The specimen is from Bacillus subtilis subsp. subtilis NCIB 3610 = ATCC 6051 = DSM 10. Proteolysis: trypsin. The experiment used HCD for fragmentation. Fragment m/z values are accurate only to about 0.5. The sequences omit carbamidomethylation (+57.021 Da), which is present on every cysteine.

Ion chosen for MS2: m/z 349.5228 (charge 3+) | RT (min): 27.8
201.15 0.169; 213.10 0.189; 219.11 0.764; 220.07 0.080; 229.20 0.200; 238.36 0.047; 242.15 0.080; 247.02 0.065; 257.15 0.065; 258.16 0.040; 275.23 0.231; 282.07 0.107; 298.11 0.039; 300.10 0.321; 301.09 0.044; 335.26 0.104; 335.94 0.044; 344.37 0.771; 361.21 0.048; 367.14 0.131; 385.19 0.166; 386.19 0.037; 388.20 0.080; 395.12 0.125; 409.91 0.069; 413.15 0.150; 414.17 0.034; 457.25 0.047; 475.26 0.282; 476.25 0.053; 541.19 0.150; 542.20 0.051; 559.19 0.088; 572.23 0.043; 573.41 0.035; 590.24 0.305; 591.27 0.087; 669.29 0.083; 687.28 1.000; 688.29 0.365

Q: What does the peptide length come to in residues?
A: 9 residues long.

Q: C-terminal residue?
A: The residue is lysine (K).

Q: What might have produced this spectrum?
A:
1) LDMPDSLKK (0.99)

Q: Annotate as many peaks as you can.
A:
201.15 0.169 a2; 213.10 0.189 ?; 219.11 0.764 ?; 220.07 0.080 ?; 229.20 0.200 ?; 238.36 0.047 ?; 242.15 0.080 ?; 247.02 0.065 ?; 257.15 0.065 y2-18; 258.16 0.040 ?; 275.23 0.231 y2; 282.07 0.107 ?; 298.11 0.039 ?; 300.10 0.321 ?; 301.09 0.044 ?; 335.26 0.104 y6-18^2+; 335.94 0.044 ?; 344.37 0.771 y6^2+; 361.21 0.048 ?; 367.14 0.131 ?; 385.19 0.166 ?; 386.19 0.037 ?; 388.20 0.080 y3; 395.12 0.125 ?; 409.91 0.069 ?; 413.15 0.150 ?; 414.17 0.034 ?; 457.25 0.047 ?; 475.26 0.282 y4; 476.25 0.053 y4 iso1; 541.19 0.150 ?; 542.20 0.051 ?; 559.19 0.088 ?; 572.23 0.043 ?; 573.41 0.035 ?; 590.24 0.305 y5; 591.27 0.087 y5 iso1; 669.29 0.083 y6-18; 687.28 1.000 y6; 688.29 0.365 y6 iso1

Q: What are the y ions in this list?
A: y2, y3, y4, y5 and y6.

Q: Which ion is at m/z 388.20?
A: The signal at m/z 388.20 corresponds to y3, namely the last 3 residues (LKK), charge 1+.

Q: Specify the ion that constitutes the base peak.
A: The m/z 687.28 peak is y6, meaning the last 6 residues (PDSLKK), charge 1+.